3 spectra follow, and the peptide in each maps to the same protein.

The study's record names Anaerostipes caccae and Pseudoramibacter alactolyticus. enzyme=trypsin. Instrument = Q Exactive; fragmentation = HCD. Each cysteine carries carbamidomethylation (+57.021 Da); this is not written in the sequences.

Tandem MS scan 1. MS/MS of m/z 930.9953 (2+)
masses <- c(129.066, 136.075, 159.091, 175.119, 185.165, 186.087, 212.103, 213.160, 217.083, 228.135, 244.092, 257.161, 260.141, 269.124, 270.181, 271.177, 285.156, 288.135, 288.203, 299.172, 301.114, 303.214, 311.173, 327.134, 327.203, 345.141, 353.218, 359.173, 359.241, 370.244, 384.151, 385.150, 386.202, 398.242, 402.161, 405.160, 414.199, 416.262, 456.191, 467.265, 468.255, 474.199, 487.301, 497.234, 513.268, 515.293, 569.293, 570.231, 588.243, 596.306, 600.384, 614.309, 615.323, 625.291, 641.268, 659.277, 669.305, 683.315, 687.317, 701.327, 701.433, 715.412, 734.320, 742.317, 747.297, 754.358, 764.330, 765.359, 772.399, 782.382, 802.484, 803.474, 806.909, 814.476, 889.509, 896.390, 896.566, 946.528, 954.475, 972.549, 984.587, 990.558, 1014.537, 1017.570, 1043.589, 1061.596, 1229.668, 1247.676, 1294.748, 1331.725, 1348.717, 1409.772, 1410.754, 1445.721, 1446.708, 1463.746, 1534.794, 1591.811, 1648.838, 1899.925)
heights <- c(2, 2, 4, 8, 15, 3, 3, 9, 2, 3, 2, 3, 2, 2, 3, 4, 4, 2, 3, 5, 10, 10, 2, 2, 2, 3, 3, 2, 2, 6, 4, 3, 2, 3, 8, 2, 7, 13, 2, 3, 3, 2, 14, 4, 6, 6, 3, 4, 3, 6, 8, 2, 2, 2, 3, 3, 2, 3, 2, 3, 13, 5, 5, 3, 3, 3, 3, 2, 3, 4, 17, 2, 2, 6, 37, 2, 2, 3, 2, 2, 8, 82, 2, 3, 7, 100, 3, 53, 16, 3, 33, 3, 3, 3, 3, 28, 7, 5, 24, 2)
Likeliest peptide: VLGGADTWATSTTLAGAIR (almost certain)
Peak annotations: y1 175.119; y2 288.203; y3 359.241; y4 416.262; y5 487.301; y6 600.384; y7 701.433; y8 802.484; y9 889.509; y10 990.558; y11 1061.596; y12 1247.676; y13 1348.717; y14 1463.746; y15 1534.794; y16 1591.811; y17 1648.838; b2 213.160; b3 270.181; b4 327.203; b5 398.242; b6 513.268; b7 614.309; b15 1445.721; y2-NH3 271.177; y10-H2O 972.549; y11-H2O 1043.589; y12-H2O 1229.668; y14-NH3 1446.708; b7-H2O 596.306; b8-H2O 782.382; b10-H2O 954.475; a2 185.165; a5 370.244; internal-GA 129.066; internal-GGA 186.087; internal-DT 217.083; internal-LGG 228.135; internal-GAD 244.092; internal-TW-CO 260.141; internal-TW 288.135; internal-LGGA 299.172; internal-GGAD 301.114; internal-GADT 345.141; internal-TWA 359.173; internal-ADTW 474.199; W immonium 159.091

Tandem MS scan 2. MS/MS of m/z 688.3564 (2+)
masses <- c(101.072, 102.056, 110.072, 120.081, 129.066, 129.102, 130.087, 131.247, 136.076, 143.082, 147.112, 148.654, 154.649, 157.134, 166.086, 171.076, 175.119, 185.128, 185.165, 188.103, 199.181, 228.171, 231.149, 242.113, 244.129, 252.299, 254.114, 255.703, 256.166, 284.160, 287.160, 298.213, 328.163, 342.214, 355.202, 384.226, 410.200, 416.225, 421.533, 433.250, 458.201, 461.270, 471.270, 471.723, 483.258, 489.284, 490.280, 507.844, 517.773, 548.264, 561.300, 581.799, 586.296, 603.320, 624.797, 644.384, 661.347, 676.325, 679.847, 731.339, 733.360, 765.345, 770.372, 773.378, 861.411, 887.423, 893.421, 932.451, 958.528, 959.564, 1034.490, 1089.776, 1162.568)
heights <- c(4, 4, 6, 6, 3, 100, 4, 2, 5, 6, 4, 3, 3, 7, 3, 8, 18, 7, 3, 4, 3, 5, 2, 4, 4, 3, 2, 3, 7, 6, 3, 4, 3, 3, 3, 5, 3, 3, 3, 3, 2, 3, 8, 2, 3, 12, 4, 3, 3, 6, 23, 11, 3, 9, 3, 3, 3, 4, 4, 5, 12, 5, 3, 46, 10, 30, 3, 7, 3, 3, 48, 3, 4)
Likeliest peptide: GGVKFNPDGTLDR (almost certain)
Peak annotations: y1 175.119; y5 561.300; y6 676.325; y7 773.378; y8 887.423; y9 1034.490; y10 2+ 581.799; b4 342.214; b5 489.284; b6 603.320; b5-H2O 471.270; b6-NH3 586.296; internal-VK 228.171; F immonium 120.081

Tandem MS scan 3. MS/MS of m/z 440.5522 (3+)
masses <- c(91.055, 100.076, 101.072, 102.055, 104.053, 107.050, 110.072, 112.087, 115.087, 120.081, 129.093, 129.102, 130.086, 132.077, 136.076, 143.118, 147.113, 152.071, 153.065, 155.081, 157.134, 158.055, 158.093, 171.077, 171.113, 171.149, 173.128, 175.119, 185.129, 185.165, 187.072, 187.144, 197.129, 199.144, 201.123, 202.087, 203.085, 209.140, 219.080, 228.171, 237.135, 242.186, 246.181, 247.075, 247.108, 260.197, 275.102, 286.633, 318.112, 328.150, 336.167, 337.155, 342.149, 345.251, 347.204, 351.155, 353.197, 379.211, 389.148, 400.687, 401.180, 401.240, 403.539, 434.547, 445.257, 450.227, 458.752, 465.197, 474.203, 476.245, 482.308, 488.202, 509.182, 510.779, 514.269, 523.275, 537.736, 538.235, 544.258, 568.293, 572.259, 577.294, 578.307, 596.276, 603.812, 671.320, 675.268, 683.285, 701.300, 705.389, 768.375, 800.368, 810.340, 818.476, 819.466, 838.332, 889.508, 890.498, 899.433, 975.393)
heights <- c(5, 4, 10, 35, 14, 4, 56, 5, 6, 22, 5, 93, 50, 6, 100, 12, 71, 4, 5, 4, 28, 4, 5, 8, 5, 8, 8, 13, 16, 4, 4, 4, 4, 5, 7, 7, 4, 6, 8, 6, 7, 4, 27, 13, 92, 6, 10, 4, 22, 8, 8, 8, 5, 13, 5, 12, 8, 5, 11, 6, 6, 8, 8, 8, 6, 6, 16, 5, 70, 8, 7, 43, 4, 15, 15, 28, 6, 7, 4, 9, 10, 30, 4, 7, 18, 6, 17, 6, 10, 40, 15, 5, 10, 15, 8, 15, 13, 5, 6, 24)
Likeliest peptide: [-17.0265]-QYEDRYHVVK (almost certain)
Peak annotations: y1 147.113; y2 246.181; y3 345.251; y3 2+ 173.128; y4 482.308; y6 2+ 401.240; y7 2+ 458.752; y8 2+ 523.275; y9 3+ 403.539; b2 275.102; b5 675.268; b6 838.332; b7 975.393; b7 2+ 488.202; b8 2+ 537.736; y1-H2O 129.102; y1-NH3 130.086; y2-H2O 228.171; y8-H2O 2+ 514.269; a2 247.108; a6 810.340; parent-H2O 3+ 434.547; internal-VV-CO 171.149; internal-VV 199.144; internal-HV-CO 209.140; internal-HV 237.135; internal-EDR 401.180; internal-DRYH 572.259; Q immonium 101.072; E immonium 102.055; H immonium 110.072; R-NH3 immonium 112.087; Y immonium 136.076; b8 2+ iso1 538.235
Looks chimeric with: IADMAIKTETAR/3 at m/z 440.57, with y1 175.119; b2 185.129; y3 347.204; y4 476.245; y5 577.294; y6 705.389; y7 818.476; y8 889.508

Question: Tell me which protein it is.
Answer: Electron transfer flavoprotein small subunit (ANACAC_00252, B0M9N0, Anaerostipes caccae).

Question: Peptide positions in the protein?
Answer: GGVKFNPDGTLDR (15-27), VLGGADTWATSTTLAGAIR (88-106), QYEDRYHVVK (158-167).

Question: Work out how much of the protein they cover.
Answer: The covered part amounts to 42 of 260 residues (16%).